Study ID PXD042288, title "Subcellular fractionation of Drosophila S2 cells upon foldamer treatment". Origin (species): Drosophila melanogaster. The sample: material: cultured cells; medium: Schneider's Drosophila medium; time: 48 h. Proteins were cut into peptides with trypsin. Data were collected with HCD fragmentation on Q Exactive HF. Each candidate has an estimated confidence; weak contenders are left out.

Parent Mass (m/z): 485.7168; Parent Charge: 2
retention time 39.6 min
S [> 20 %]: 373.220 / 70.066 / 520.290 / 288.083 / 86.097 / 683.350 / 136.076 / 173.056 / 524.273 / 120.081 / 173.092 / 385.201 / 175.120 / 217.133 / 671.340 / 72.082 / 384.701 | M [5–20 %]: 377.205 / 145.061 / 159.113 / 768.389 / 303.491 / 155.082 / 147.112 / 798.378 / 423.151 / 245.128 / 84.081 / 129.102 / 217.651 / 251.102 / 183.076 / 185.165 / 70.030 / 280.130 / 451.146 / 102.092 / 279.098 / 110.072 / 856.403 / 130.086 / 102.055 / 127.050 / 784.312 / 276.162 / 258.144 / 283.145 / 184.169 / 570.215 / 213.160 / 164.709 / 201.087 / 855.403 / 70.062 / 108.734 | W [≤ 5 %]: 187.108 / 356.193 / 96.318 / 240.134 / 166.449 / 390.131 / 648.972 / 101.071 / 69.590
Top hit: N(deam)GDYFPTR [99%]
Modifications: deamidation on N1 | Chemical formula: C43H59N11O15 | Calculated monoisotopic mass: 969.4192 Da | Explained intensity: 53% | Backbone bonds with an ion: 7 of 7 | Species: Drosophila melanogaster | Neutral mass: 969.419 Da | Residues whose order the peaks leave open: none
Explained peaks:
- 175.120: y1 +R
- 276.162: y2 +T
- 373.220: y3 +P
- 520.290: y4 +F
- 683.350: y5 +Y
- 798.378: y6 +D
- 855.403: y7 +G
- 173.056: b2 +N(deam)G
- 288.083: b3 +D
- 451.146: b4 +Y
- 356.193: y3-NH3
- 145.061: a2
- 423.151: a4
- 217.133: internal FP-CO
- 245.128: internal FP
- 251.102: internal DY-CO
- 279.098: internal DY
- 70.066: imm P
- 120.081: imm F
- 136.076: imm Y